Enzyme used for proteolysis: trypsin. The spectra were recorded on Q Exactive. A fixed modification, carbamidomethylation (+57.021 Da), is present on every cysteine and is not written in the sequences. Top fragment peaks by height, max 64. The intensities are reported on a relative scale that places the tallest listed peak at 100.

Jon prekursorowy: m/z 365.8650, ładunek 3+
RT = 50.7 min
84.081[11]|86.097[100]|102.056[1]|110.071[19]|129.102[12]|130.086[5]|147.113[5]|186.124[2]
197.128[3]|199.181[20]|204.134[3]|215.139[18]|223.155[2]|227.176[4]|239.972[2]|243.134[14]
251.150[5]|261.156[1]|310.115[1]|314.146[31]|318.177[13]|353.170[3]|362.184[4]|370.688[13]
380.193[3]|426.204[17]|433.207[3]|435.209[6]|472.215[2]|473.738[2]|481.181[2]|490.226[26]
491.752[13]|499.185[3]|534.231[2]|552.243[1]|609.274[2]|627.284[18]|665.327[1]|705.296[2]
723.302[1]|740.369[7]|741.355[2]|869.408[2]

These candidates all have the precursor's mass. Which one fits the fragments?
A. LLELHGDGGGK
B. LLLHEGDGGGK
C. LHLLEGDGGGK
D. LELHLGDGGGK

LLELHGDGGGK, labeled A.

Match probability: 0.99
Assigned peaks: immonium K-NH3 (84.08), immonium L/I (86.10), immonium E (102.06), immonium H (110.07), y1-H2O (129.10), y1-NH3 (130.09), y1 (147.11), y2-H2O (186.12), a2 (199.18), y2 (204.13), int LE-CO (215.14), int LH-CO (223.16), b2 (227.18), int LE (243.13), int LH (251.15), y3 (261.16), int HGD (310.12), y7²⁺ (314.15), y4 (318.18), int ELH-H2O (362.18), y8²⁺ (370.69), int ELH (380.19), y9-H2O²⁺ (426.20), y5 (433.21), y9²⁺ (435.21), y6-H2O (472.22), y6 (490.23), y10²⁺ (491.75), y7-H2O (609.27), y7 (627.28), y8 (740.37), y9 (869.41)